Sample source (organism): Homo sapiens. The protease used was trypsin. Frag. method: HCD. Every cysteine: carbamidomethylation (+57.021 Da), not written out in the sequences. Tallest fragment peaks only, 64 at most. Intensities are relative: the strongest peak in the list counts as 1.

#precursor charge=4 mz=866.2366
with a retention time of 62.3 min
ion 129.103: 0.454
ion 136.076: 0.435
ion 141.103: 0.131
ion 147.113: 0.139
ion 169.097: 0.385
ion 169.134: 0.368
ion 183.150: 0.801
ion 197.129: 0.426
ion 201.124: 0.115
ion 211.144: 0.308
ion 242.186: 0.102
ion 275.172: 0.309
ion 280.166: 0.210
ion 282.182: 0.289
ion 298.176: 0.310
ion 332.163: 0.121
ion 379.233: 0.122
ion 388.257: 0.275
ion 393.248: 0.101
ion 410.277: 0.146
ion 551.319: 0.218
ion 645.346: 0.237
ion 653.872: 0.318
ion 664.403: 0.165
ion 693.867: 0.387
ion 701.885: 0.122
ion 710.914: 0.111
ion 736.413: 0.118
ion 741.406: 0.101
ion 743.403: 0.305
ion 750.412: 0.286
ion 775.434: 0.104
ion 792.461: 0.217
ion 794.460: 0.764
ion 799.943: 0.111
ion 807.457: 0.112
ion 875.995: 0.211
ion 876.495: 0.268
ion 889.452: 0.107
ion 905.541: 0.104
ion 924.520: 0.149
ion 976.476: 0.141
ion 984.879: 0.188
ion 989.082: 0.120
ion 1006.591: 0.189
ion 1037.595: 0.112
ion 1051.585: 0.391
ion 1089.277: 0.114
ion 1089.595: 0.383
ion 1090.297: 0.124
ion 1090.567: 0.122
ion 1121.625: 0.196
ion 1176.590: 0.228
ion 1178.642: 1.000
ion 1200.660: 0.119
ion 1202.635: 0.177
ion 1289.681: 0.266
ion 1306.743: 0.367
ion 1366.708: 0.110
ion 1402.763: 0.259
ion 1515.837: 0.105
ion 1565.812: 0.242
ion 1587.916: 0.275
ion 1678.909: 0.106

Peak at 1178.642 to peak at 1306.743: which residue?
Gap 128.101: lysine (K), residue mass 128.095.

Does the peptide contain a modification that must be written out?
No.

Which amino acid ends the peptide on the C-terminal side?
It is lysine (K).

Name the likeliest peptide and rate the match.
1. VPISLSIDRLEFDLLYPAIKGDTIQLYLGAK 99%

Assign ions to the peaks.
129.10  y1-H2O
136.08  immonium Y
141.10  internal PA-CO
147.11  y1
169.10  internal PA
169.13  a2
183.15  internal PI-CO
197.13  b2
201.12  y2-NH3
211.14  internal PI
242.19  internal IK
275.17  y3
280.17  internal PIS-H2O
282.18  internal PAI
298.18  internal PIS
332.16  internal YPA
379.23  b4-H2O
388.26  y4
410.28  internal PAIK
551.32  y5
653.87  y12++
664.40  y6
743.40  b13++
775.43  y7-NH3
792.46  y7
794.46  y15++
799.94  b14++
807.46  b8-H2O
876.00  y16++
876.50  y16++ isotope
905.54  y8
984.88  y26+++
989.08  y18++
1006.59  y9
1037.60  y19-H2O++
1051.59  y28+++
1089.28  y29+++
1121.63  y10
1178.64  y11
1306.74  y12
1587.92  y15

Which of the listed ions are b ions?
b2, b13 and b14.

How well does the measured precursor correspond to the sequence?
Against the calculated m/z of 866.2378, the error is -1.4 ppm.